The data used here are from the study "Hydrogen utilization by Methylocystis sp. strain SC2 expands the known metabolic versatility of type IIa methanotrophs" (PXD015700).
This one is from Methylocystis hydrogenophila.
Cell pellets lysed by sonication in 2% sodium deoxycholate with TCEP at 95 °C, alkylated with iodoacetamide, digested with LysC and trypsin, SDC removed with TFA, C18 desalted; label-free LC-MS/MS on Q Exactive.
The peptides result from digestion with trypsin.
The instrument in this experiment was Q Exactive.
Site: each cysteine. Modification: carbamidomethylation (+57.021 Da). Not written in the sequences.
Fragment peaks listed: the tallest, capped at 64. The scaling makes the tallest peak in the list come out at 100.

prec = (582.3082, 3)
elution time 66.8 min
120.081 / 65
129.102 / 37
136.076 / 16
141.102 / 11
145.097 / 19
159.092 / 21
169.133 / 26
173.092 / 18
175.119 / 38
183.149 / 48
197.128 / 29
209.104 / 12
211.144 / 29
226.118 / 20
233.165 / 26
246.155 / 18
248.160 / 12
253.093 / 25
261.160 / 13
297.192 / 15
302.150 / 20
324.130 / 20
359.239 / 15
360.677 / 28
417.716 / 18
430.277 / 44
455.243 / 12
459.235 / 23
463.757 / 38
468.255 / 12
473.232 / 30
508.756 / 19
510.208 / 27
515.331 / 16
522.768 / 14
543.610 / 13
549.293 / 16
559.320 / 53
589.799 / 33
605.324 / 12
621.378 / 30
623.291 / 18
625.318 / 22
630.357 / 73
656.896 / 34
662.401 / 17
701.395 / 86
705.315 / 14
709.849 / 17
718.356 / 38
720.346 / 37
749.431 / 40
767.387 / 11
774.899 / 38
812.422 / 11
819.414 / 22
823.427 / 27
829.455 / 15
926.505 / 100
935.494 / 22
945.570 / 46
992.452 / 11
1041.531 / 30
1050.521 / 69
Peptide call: VPLWAHDPQAAEALAR
Est. probability: 99%
Other candidates: none in contention
Elemental formula: C79H121N23O22
Monoisotopic mass: 1743.9057 Da
Bonds covered: 15 of 15
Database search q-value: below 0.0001
Measured neutral mass: 1743.903 Da
Residues the ladder does not order: none
Peak annotations: 159.092: imm(W); 169.133: a2; 175.119: y1; 183.149: internal PL-28; 197.128: b2; 209.104: internal AH; 211.144: internal PL; 226.118: internal PQ; 246.155: y2; 253.093: internal HD; 324.130: internal AHD; 359.239: y3; 430.277: y4; 455.243: y9-17^2; 463.757: y9^2; 510.208: internal WAHD; 522.768: b9^2; 559.320: y5; 589.799: y11^2; 625.318: y12^2; 630.357: y6; 701.395: y7; 709.849: y13-17^2; 718.356: y13^2; 720.346: internal PLWAHD; 774.899: y14^2; 812.422: y8-17; 819.414: b7; 823.427: y15^2; 829.455: y8; 926.505: y9; 1041.531: y10